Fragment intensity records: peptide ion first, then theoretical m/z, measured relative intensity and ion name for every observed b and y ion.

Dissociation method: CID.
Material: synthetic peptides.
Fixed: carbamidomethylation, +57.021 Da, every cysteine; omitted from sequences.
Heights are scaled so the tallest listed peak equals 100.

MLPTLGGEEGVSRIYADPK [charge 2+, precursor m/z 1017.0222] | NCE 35
1789.879[100] b17,
556.316[50] b5,
985.466[39] b10,
862.478[33] y7,
1788.913[29] y17,
706.377[21] y6,
895.443[21] b17++,
943.969[7] b18++,
1234.643[7] y11,
739.368[5] y14++,
359.193[5] y3,
1603.815[5] b15,
799.402[4] b8,
430.230[4] y4,
720.879[3] b14++,
1477.728[3] y14,
802.411[3] b15++,
846.434[3] y16++,
1440.752[3] b14,
951.502[3] y18++,
1048.579[3] y9,
928.444[3] b9,
342.185[3] b3,
1105.600[2] y10,
1420.707[2] y13,
1674.852[2] b16,
1327.667[2] b13,
443.232[2] b4,
613.338[2] b6,
593.293[2] y5,
682.346[2] y12++,
1171.566[1] b12,
1084.534[1] b11,
1886.932[1] b18,
553.304[1] y10++,
670.359[1] b7

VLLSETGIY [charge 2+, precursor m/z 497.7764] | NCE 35
813.472[100] b8,
182.081[87] y1,
295.165[63] y2,
700.388[40] b7,
213.160[2] b2,
895.477[1] y8,
582.277[1] y5,
453.234[1] y4,
413.276[1] b4,
669.309[1] y6,
326.244[1] b3,
782.393[1] y7,
542.318[1] b5

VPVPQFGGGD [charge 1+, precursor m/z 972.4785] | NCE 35
677.289[100] y7,
776.357[8] y8,
452.178[8] y5,
839.441[8] b9,
873.410[5] y9,
668.377[4] b6,
521.308[3] b5,
782.420[3] b8,
725.398[3] b7,
580.236[1] y6,
305.109[1] y4,
296.197[1] b3,
393.250[1] b4

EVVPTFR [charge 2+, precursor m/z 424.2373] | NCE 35
520.288[100] y4,
310.182[61] y5++,
260.648[54] y4++,
619.356[8] y5,
328.187[6] b3,
229.118[4] b2,
175.119[2] y1,
322.187[1] y2,
359.716[1] y6++,
718.425[1] y6,
526.287[1] b5,
673.356[1] b6

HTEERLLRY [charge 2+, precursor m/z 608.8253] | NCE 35
518.288[100] b8++,
497.199[23] b4,
425.251[19] y6++,
849.494[16] y6,
720.452[14] y5,
540.296[13] y8++,
564.350[12] y4,
239.114[10] b2,
879.468[7] b7,
368.156[6] b3,
653.300[5] b5,
360.729[4] y5++,
451.266[4] y3,
489.772[3] y7++,
338.182[3] y2,
440.238[2] b7++,
766.384[2] b6,
978.537[2] y7,
1079.584[1] y8,
182.081[1] y1,
249.103[1] b4++,
327.154[1] b5++,
1035.569[1] b8,
383.696[1] b6++

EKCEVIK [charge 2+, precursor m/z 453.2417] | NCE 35
648.339[100] y5,
388.720[66] y6++,
147.113[36] y1,
359.265[29] y3,
488.308[23] y4,
418.175[21] b3,
759.371[21] b6,
547.218[19] b4,
260.197[17] y2,
258.145[15] b2,
646.286[8] b5,
324.673[5] y5++,
776.433[3] y6,
274.113[2] b4++

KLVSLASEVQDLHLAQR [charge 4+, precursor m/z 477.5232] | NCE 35
540.301[100] y9++,
432.562[85] y11+++,
271.189[78] b5++,
490.767[67] y8++,
369.224[61] y6++,
175.119[53] y1,
648.339[43] y11++,
541.371[40] b5,
464.279[38] b9++,
604.823[33] y10++,
612.408[31] b6,
456.241[27] y12+++,
426.738[22] y7++,
414.745[15] b8++,
360.537[15] y9+++,
306.708[12] b6++,
303.178[12] y2,
828.483[10] b8,
350.224[10] b7++,
341.255[8] b3,
327.514[8] y8+++,
428.287[7] b4,
487.299[7] y4,
312.682[6] y5++,
374.215[6] y3,
683.857[5] y12++,
585.822[5] b11++,
593.664[5] y16+++,
528.308[4] b10++,
403.551[4] y10+++,
699.440[4] b7,
244.153[3] y4++,
642.364[3] b12++,
535.638[2] b15+++,
624.358[2] y5,
242.186[2] b2,
578.325[1] b16+++,
555.969[1] y15+++,
246.485[1] y6+++,
852.469[1] y7,
493.935[1] y13+++,
171.131[1] b3++,
710.893[1] b13++,
511.959[1] b14+++,
737.442[1] y6,
783.915[1] y14++,
927.551[1] b9,
740.399[1] y13++,
767.435[1] b14++,
208.791[1] y5+++,
980.527[1] y8

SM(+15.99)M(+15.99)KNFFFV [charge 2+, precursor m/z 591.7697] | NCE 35
533.230[100] b8++,
918.385[89] b7,
265.155[51] y2,
771.316[17] b6,
948.465[12] y7,
412.223[8] y3,
510.205[7] b4,
235.075[5] b2,
801.429[5] y6,
1065.453[5] b8,
624.248[4] b5,
548.254[3] y8++,
382.110[3] b3,
673.334[1] y5,
386.162[1] b6++,
401.218[1] y6++,
255.606[1] b4++